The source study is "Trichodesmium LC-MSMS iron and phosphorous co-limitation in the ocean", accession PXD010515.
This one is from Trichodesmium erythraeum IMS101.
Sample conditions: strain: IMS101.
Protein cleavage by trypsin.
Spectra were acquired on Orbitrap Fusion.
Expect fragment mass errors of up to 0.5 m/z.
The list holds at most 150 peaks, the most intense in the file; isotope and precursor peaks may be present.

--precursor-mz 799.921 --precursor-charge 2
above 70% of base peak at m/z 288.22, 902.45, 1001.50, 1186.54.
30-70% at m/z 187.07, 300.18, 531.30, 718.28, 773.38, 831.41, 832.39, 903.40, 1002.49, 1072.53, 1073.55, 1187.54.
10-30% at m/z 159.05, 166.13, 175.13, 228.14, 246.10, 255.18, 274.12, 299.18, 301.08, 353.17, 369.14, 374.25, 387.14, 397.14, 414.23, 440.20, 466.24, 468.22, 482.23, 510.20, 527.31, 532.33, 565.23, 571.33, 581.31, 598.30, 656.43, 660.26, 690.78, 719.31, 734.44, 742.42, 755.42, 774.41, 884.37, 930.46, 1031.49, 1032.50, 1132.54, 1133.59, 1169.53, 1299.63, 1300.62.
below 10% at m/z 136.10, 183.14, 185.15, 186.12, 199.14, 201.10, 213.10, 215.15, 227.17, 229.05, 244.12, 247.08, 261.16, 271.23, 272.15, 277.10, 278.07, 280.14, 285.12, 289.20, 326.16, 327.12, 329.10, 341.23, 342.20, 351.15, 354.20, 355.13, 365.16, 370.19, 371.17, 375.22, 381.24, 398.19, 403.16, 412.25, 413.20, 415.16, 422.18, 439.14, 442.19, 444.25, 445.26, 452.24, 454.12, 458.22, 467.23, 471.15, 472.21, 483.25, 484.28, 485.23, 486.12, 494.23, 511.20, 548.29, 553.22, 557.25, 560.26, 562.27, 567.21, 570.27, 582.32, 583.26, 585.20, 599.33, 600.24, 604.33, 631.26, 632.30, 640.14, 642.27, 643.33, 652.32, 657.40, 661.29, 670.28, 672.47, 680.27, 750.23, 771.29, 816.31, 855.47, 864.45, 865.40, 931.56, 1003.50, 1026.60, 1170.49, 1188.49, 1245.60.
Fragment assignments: 175.13 is y1 +R; 288.22 is y2 +L; 403.16 is y3 +D; 531.30 is y5 +GA; 660.26 is y6 +E; 773.38 is y7 +L; 387.14 is y7^2+; 902.45 is y8 +E; 1001.50 is y9 +V; 1072.53 is y10 +A; 1186.54 is y11 +N; 1299.63 is y12 +L; 742.42 is y14^2+ +AL; 187.07 is b2 +DA; 300.18 is b3 +L; 413.20 is b4 +L; 527.31 is b5 +N; 598.30 is b6 +A; 271.23 is y2-NH3; 642.27 is y6-H2O; 755.42 is y7-H2O; 1169.53 is y11-NH3; 510.20 is b5-NH3; 581.31 is b6-NH3; 680.27 is b7-NH3; 159.05 is a2; 272.15 is a3; 570.27 is a6; 511.20 is b5-NH3 iso1; 532.33 is y5 iso1; 599.33 is b6 iso1; 661.29 is y6 iso1; 774.41 is y7 iso1; 903.40 is y8 iso1; 1002.49 is y9 iso1; 1073.55 is y10 iso1; 1170.49 is y11-NH3 iso1; 1187.54 is y11 iso1; 1300.62 is y12 iso1
Peptide matches: {"DALLNAVELEGADLR": "very strong"}
Formula: C68H115N19O25 | Calculated monoisotopic mass: 1597.8312 Da | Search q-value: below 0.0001 | Protein: Pentapeptide repeat (Tery_4112, Q10XA4) | Precursor neutral mass: 1597.827 Da